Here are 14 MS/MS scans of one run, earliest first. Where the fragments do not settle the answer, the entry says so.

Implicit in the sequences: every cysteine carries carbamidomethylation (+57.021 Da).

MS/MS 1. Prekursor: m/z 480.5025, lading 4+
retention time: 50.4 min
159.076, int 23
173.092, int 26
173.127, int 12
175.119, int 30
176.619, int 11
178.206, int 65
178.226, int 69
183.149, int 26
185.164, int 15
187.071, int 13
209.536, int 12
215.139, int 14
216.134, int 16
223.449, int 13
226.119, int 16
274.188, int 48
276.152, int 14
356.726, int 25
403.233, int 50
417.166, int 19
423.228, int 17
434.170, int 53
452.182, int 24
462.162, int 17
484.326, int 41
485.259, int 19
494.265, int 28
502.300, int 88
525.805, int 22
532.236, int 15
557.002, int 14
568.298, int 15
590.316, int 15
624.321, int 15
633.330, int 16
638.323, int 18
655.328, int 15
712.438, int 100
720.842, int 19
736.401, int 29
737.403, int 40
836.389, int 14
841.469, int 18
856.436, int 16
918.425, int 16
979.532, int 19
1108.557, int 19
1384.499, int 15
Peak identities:
175.119: y1
274.188: y2
403.233: y3
502.300: y4
712.438: y6
356.726: y6 2+
841.469: y7
836.389: b8
Peptide: AAFSKDESK[GG]EPIVEVR
Estimated probability: 0.75
Lower-ranked matches: AAFSK[GG]DESKEPIVEVR (confidence 0.15)
The peaks do not settle the modification site.
Protein match: Neural cell adhesion molecule 1 (NCAM1, P13591) | Neutral mass: 1917.981 Da

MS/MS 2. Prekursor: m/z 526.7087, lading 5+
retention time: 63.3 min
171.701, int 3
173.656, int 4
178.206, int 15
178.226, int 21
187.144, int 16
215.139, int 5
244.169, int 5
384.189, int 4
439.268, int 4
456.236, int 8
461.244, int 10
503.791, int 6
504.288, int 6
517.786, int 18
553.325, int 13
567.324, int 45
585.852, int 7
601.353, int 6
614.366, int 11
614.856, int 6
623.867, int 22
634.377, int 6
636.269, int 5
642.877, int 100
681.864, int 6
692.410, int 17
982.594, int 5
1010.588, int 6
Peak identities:
585.852: y9 2+
614.366: y10 2+
642.877: y11 2+
692.410: y12 2+
461.244: b8 2+
517.786: b9 2+
567.324: b10 2+
623.867: b11 2+
614.856: b11-H2O 2+
439.268: internal PK[GG]V
Peptide: LDKAQIHDLVLVGGSTRIPK[GG]VQK
Estimated probability: 0.55
Lower-ranked matches: LDKAQIHDLVLVGGSTRIPKVQK[GG] (confidence 0.35)
The peaks do not settle the modification site.
Protein match: Heat shock 70 kDa protein 1A (HSPA1A, P0DMV8) | Neutral mass: 2628.507 Da

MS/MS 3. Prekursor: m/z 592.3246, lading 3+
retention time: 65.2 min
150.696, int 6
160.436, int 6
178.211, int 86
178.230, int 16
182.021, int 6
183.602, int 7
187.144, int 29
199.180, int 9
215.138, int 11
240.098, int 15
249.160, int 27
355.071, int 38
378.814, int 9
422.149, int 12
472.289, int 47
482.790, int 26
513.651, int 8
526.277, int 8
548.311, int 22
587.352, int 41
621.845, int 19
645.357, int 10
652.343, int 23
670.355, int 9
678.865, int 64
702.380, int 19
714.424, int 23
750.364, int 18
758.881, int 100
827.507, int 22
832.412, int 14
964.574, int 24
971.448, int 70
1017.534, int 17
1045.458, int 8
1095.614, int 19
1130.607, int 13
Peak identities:
587.352: y4
702.380: y5
1130.607: y9
645.357: b6
472.289: y3-H2O
249.160: a2
Peptide: YIAPTVLTDVDPK[GG]TK
Estimated probability: 0.65
Lower-ranked matches: YIAPTVLTDVDPKTK[GG] (confidence 0.25)
The peaks do not settle the modification site.
Protein match: Aldehyde dehydrogenase family 3 member A2 (ALDH3A2, P51648) | Neutral mass: 1773.952 Da

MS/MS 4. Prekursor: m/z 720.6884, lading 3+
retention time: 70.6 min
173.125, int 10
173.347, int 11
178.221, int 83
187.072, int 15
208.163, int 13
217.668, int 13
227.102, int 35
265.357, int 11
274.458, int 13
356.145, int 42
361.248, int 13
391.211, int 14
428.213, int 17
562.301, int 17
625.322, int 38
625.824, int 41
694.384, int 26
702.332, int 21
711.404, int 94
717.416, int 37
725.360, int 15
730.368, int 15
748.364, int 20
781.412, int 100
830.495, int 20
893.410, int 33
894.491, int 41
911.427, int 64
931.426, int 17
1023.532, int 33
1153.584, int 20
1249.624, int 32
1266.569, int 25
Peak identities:
361.248: y3
694.384: y6
781.412: y7
391.211: y7 2+
894.491: y8
1023.532: y9
1249.624: y11
625.322: y11 2+
187.072: b2
748.364: b6
911.427: b7
1266.569: b10
717.416: y7-CH4SO
830.495: y8-CH4SO
893.410: b7-H2O
227.102: internal PE
356.145: internal PEE
562.301: internal TK[GG]AF
625.824: y11 2+ isotope
Peptide: GETK[GG]AFYPEEISSM[Oxidation]VLTK
Estimated probability: 0.90
Lower-ranked matches: none close
Monoisotopic mass: 2159.0456 Da | Mass error: -1.0 ppm | Matched intensity: 65% | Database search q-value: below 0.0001 | Protein match: Heat shock 70 kDa protein 1A (HSPA1A, P0DMV8) | Neutral mass: 2159.043 Da

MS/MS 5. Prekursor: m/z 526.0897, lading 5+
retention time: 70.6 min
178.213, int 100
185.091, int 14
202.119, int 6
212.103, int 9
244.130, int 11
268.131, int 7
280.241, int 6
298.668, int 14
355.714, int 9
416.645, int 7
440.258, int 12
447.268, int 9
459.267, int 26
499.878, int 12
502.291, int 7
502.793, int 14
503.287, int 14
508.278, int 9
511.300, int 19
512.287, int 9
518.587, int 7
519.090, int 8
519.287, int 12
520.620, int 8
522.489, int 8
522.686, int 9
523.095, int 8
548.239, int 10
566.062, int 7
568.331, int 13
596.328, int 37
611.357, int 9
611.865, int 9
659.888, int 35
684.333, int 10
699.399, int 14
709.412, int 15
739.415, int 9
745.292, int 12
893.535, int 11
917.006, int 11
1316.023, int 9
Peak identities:
459.267: y4
596.328: y5
298.668: y5 2+
709.412: y6
893.535: y8
447.268: y8 2+
511.300: y9 2+
611.357: y11 2+
659.888: y12 2+
440.258: y12 3+
212.103: b2-H2O
684.333: b7-H2O
202.119: a2
522.489: prec-H2O 5+
522.686: prec-NH3 5+
185.091: internal PS
Peptide: QTTSNLGHLNK[GG]PSIQALIHGLNR
Estimated probability: 0.90
Lower-ranked matches: none close
Monoisotopic mass: 2625.4099 Da | Mass error: +0.8 ppm | Matched intensity: 42% | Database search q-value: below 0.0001 | Protein match: 26S proteasome non-ATPase regulatory subunit 14 (PSMD14, O00487) | Neutral mass: 2625.412 Da

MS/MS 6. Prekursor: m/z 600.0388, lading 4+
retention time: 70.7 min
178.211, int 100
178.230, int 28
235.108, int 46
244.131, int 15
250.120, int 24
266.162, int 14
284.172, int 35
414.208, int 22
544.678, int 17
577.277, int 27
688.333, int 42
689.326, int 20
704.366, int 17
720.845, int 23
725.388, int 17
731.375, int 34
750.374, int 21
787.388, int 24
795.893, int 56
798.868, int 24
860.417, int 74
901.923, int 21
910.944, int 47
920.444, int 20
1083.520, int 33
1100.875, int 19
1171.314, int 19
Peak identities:
284.172: y2
688.333: y5
731.375: y11 2+
795.893: y12 2+
860.417: y13 2+
910.944: y14 2+
414.208: b3
577.277: b4
798.868: b12 2+
266.162: y2-H2O
787.388: y12-NH3 2+
901.923: y14-H2O 2+
Peptide: GK[GG]NYTEEEDRFLICMLHK
Estimated probability: 0.90
Lower-ranked matches: none close
Monoisotopic mass: 2396.1253 Da | Mass error: +0.3 ppm | Matched intensity: 50% | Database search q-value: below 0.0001 | Neutral mass: 2396.126 Da

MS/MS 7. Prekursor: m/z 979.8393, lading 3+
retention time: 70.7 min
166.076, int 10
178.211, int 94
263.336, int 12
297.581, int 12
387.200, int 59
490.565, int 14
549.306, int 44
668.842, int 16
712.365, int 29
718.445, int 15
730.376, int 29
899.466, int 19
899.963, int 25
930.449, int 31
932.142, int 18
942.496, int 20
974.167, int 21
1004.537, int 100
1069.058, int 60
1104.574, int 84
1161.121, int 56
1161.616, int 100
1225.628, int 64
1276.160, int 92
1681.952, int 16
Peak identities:
549.306: y5
712.365: y6
899.466: y16 2+
1004.537: y18 2+
1069.058: y19 2+
1104.574: y20 2+
1161.121: y21 2+
1225.628: y22 2+
1276.160: y23 2+
387.200: b3
730.376: b6
930.449: b8
974.167: prec-NH3 3+
899.963: y16 2+ isotope
1161.616: y21 2+ isotope
Peptide: SGK[GG]TELAEPIAIRPTSETVMYPAYAK
Estimated probability: 0.90
Lower-ranked matches: none close
Monoisotopic mass: 2936.4954 Da | Mass error: +0.2 ppm | Matched intensity: 78% | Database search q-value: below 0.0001 | Protein match: Bifunctional glutamate/proline--tRNA ligase (EPRS1, P07814) | Neutral mass: 2936.496 Da

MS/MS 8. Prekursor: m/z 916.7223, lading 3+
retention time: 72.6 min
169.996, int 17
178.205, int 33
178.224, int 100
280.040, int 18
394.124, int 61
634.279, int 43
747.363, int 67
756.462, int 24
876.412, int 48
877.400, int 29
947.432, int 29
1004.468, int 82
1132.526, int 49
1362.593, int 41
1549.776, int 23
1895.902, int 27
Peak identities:
634.279: y5
747.363: y6
876.412: y7
947.432: y8
1004.468: y9
1132.526: y10
1362.593: y12
394.124: b3
Peptide: YDDMAACMK[GG]SVTEQGAELSNEER
Estimated probability: 0.90
Lower-ranked matches: none close
Monoisotopic mass: 2747.1473 Da | Mass error: -0.8 ppm | Matched intensity: 61% | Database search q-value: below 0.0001 | Protein match: 14-3-3 protein zeta/delta (YWHAZ, P63104) | Neutral mass: 2747.145 Da

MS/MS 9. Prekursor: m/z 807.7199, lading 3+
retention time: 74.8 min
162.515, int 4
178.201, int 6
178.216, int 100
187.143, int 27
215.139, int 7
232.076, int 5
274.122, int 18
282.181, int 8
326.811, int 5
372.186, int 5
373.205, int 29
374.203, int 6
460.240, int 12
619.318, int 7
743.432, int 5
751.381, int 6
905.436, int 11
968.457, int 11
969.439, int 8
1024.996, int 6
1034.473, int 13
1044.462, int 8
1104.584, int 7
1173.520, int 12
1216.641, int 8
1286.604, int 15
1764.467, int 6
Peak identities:
905.436: y9
1034.473: y10
968.457: y17 2+
1024.996: y18 2+
274.122: b2
374.203: y3-NH3
Peptide: LCVIAECGELK[GG]EGDDGGIFPK
Estimated probability: 0.90
Lower-ranked matches: none close
Monoisotopic mass: 2420.1352 Da | Mass error: +1.1 ppm | Matched intensity: 18% | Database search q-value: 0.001 | Protein match: Peptidyl-prolyl cis-trans isomerase D (PPID, Q08752) | Neutral mass: 2420.138 Da

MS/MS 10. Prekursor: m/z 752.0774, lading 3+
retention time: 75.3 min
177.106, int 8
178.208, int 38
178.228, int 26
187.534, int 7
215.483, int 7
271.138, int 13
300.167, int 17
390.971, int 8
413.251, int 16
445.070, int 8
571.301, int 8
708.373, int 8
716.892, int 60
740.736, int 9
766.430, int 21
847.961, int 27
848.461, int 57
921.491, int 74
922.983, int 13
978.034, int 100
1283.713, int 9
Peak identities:
716.892: y12 2+
766.430: y13 2+
847.961: y14 2+
921.491: y15 2+
978.034: y16 2+
300.167: b2
413.251: b3
708.373: y12-NH3 2+
Peptide: GK[GG]LFYVPQRPYMTLGTLR
Estimated probability: 0.90
Lower-ranked matches: none close
Monoisotopic mass: 2253.2092 Da | Mass error: +0.5 ppm | Matched intensity: 60% | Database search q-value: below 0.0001 | Protein match: ATP-binding cassette sub-family D member 3 (ABCD3, P28288) | Neutral mass: 2253.210 Da

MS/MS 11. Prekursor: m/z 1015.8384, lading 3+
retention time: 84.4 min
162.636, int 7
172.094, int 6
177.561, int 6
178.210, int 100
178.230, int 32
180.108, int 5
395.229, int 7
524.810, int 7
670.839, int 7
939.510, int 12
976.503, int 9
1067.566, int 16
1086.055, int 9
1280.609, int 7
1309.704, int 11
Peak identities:
395.229: y3
939.510: y9
1067.566: y10
1309.704: y11
976.503: y16 2+
1280.609: b10
Peptide: FKNEEEVFAWNNEVK[GG]QGLSSSIFTK
Estimated probability: 0.70
Lower-ranked matches: FK[GG]NEEEVFAWNNEVKQGLSSSIFTK (confidence 0.20)
The peaks do not settle the modification site.
Protein match: Alpha-aminoadipic semialdehyde dehydrogenase (ALDH7A1, P49419) | Neutral mass: 3044.493 Da

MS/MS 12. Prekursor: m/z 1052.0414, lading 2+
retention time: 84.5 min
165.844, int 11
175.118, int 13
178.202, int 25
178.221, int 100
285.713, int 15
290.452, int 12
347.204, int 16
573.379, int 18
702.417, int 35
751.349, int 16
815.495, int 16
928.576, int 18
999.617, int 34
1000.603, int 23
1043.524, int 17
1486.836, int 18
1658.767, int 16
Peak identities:
175.118: y1
347.204: y3
573.379: y5
702.417: y6
815.495: y7
928.576: y8
999.617: y9
1043.524: prec-NH3 2+
Peptide: AMEGAGTDEK[GG]ALIEILATR
Estimated probability: 0.90
Lower-ranked matches: none close
Monoisotopic mass: 2102.0678 Da | Mass error: +0.2 ppm | Matched intensity: 42% | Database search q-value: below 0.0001 | Protein match: Annexin A6 (ANXA6, P08133) | Neutral mass: 2102.068 Da

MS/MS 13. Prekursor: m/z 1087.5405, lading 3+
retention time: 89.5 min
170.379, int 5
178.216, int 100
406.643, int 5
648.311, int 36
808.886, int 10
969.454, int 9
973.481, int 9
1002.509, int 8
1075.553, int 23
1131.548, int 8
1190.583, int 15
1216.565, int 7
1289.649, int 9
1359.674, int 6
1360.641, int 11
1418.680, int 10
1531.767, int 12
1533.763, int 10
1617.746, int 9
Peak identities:
1075.553: y8
1190.583: y9
1289.649: y10
1418.680: y11
1531.767: y12
648.311: b5
973.481: b8
1131.548: b10
1359.674: b12
808.886: b14 2+
Peptide: RDNYVPEVSALDQEIIEVDPDTK[GG]EMLK
Estimated probability: 0.90
Lower-ranked matches: none close
Monoisotopic mass: 3259.5918 Da | Mass error: +2.4 ppm | Matched intensity: 46% | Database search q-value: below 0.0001 | Protein match: Small ribosomal subunit protein eS17 (RPS17, P08708) | Neutral mass: 3259.600 Da

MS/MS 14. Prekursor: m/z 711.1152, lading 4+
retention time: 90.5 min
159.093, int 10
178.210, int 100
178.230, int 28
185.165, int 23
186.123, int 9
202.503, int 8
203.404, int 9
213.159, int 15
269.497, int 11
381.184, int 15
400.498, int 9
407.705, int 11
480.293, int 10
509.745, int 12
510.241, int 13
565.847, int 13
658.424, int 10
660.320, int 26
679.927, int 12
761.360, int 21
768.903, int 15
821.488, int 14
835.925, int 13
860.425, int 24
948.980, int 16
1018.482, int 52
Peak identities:
658.424: y5
821.488: y6
761.360: b6
381.184: b6 2+
860.425: b7
186.123: y2-H2O
Peptide: KEVM[Oxidation]QEVAQLSQFDEELYK[GG]VIGK
Estimated probability: 0.55
Lower-ranked matches: none close
Neutral mass: 2840.432 Da

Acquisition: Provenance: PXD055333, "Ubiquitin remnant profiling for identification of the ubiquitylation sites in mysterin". The sample was sourced from Homo sapiens. HEK293T lysates trypsin-digested; K-ε-GG ubiquitin remnant peptides enriched (PTMScan kit); EASY-nLC 1200 C18 120-min gradient; Orbitrap Fusion Lumos DDA, HCD 30%. Recorded for this sample: strain: HEK293T; material: cells; genotype: mysterin wild type overexpression; extract: K-ε-GG ubiquitin remnant peptide enrichment. The digest was prepared with trypsin. Measured on Orbitrap Fusion Lumos (HCD).